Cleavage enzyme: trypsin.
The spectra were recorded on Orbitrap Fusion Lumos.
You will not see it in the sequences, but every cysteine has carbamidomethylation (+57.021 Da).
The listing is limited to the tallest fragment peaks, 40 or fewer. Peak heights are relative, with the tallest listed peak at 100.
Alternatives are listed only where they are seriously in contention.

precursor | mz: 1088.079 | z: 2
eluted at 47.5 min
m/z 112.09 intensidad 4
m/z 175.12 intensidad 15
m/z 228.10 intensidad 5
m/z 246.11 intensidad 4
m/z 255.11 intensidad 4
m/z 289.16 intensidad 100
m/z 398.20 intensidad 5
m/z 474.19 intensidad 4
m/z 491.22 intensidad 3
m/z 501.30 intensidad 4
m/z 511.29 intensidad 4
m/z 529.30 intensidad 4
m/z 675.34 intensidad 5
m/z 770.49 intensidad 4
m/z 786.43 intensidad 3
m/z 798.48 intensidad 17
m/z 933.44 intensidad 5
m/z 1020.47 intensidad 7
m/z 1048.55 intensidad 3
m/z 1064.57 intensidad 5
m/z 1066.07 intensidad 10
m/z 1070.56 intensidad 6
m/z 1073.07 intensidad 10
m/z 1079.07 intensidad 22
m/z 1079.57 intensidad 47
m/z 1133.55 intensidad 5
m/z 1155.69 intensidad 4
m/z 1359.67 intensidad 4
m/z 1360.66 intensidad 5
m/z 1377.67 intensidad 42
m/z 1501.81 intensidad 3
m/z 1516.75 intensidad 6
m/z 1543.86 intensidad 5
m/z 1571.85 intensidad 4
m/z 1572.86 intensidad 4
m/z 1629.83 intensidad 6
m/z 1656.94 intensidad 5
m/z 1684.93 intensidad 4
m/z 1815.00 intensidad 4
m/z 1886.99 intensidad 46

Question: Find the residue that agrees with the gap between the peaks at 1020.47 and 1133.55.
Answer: The two peaks differ by 113.08; this matches leucine or isoleucine (L/I), residue mass 113.08.

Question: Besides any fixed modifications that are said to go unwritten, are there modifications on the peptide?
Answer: The answer is no.

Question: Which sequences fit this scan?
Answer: STGLGLLRPFLSGSNALSDNR
P(correct): 0.99

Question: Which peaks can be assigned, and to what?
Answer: y1+ at 175.12, y2+ at 289.16, y4+ at 491.22, y6+ at 675.34, y9+ at 933.44, y10+ at 1020.47, y11+ at 1133.55, y13+ at 1377.67, b3+ at 246.11, b6+ at 529.30, b8+ at 798.48, b11+ at 1155.69, b16+ at 1571.85, b16++ at 786.43, b17+ at 1684.93, b19+ at 1886.99, y4-NH3+ at 474.19, y13-H2O+ at 1359.67, y13-NH3+ at 1360.66, y14-NH3+ at 1516.75, y15-NH3+ at 1629.83, b3-H2O+ at 228.10, b5-H2O+ at 398.20, b6-H2O+ at 511.29, a6+ at 501.30, a8+ at 770.49, a16+ at 1543.86, a17+ at 1656.94, precursor-H2O++ at 1079.07, precursor-NH3++ at 1079.57, imm(R-NH3) at 112.09, b16+ M+1 at 1572.86